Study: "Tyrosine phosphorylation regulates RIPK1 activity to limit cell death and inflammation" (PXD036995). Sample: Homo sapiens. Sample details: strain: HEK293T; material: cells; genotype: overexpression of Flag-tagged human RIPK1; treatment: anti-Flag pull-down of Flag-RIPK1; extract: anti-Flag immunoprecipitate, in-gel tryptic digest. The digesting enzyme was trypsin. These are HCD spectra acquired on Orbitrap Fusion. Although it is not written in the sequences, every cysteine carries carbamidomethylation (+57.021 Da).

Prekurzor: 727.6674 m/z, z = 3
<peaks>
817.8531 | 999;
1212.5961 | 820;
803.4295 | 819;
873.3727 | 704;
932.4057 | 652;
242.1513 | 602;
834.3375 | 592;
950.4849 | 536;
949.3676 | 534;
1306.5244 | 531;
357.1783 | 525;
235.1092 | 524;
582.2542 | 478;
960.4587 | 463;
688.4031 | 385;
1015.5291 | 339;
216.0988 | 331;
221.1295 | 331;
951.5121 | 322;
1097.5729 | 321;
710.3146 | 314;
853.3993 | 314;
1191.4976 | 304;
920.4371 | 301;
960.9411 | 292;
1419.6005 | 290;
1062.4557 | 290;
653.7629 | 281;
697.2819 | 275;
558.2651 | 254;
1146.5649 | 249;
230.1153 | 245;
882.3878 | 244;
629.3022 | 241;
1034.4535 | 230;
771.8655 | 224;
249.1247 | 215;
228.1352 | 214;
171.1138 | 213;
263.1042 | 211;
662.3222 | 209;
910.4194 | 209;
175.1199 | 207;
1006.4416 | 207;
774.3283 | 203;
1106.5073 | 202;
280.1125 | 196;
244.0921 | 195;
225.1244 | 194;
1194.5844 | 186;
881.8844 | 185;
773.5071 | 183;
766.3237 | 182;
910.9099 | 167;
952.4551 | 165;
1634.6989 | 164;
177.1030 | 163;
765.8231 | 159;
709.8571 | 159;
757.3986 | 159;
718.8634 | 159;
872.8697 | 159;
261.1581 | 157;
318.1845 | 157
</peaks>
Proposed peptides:
* LGFTQSQIDEIDHDYERD, 99%
Chemical formula: C93H137N25O36
Calculated monoisotopic mass: 2179.9658 Da
Bond coverage: 13 of 17
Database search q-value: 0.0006
Taxon: Homo sapiens
Residues whose order the peaks leave open: T4-Q5, Y15-D18
Matched peaks:
<peaks>
817.8531 | 999 [y13^2+];
1212.5961 | 820 [unassigned];
803.4295 | 819 [unassigned];
873.3727 | 704 [unassigned];
932.4057 | 652 [y15^2+];
242.1513 | 602 [unassigned];
834.3375 | 592 [y6];
950.4849 | 536 [unassigned];
949.3676 | 534 [y7];
1306.5244 | 531 [y10];
357.1783 | 525 [internal QID];
235.1092 | 524 [unassigned];
582.2542 | 478 [y4];
960.4587 | 463 [unassigned];
688.4031 | 385 [unassigned];
1015.5291 | 339 [unassigned];
216.0988 | 331 [unassigned];
221.1295 | 331 [unassigned];
951.5121 | 322 [unassigned];
1097.5729 | 321 [unassigned];
710.3146 | 314 [y11^2+];
853.3993 | 314 [unassigned];
1191.4976 | 304 [y9];
920.4371 | 301 [unassigned];
960.9411 | 292 [unassigned];
1419.6005 | 290 [y11];
1062.4557 | 290 [y8];
653.7629 | 281 [y10^2+];
697.2819 | 275 [y5];
558.2651 | 254 [unassigned];
1146.5649 | 249 [unassigned];
230.1153 | 245 [unassigned];
882.3878 | 244 [unassigned];
629.3022 | 241 [unassigned];
1034.4535 | 230 [y17^2+];
771.8655 | 224 [unassigned];
249.1247 | 215 [unassigned];
228.1352 | 214 [unassigned];
171.1138 | 213 [b2];
263.1042 | 211 [unassigned];
662.3222 | 209 [unassigned];
910.4194 | 209 [unassigned];
175.1199 | 207 [unassigned];
1006.4416 | 207 [unassigned];
774.3283 | 203 [y12^2+];
1106.5073 | 202 [unassigned];
280.1125 | 196 [unassigned];
244.0921 | 195 [unassigned];
225.1244 | 194 [unassigned];
1194.5844 | 186 [unassigned];
881.8844 | 185 [unassigned];
773.5071 | 183 [unassigned];
766.3237 | 182 [y12-NH3^2+ M+1];
910.9099 | 167 [unassigned];
952.4551 | 165 [unassigned];
1634.6989 | 164 [y13];
177.1030 | 163 [unassigned];
765.8231 | 159 [y12-NH3^2+];
709.8571 | 159 [unassigned];
757.3986 | 159 [unassigned];
718.8634 | 159 [unassigned];
872.8697 | 159 [y14-H2O^2+];
261.1581 | 157 [unassigned];
318.1845 | 157 [b3]
</peaks>